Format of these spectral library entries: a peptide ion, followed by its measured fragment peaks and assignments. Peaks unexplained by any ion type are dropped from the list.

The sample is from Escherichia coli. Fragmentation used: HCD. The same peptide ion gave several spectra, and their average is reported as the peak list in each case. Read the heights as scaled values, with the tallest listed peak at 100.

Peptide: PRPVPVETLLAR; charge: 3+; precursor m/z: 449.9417
158.092	20	y1-NH3+
175.119	100	y1+
187.144	30	int. TL-CO
215.138	17	int. TL
225.645	21	b4++
229.130	22	y2-NH3+
246.156	38	y2+
254.161	38	b2+
274.171	46	b5++
326.171	14	int. PVE
342.213	14	y3-NH3+
359.240	79	y3+
472.325	41	y4+
573.372	83	y5+
618.408	37	a6+
646.404	49	b6+
684.405	41	y6-H2O+
702.415	73	y6+
747.446	7	a7+
775.448	23	b7+
776.441	7	b7+ isotope
858.479	9	b8-H2O+
Posterior probability: 99%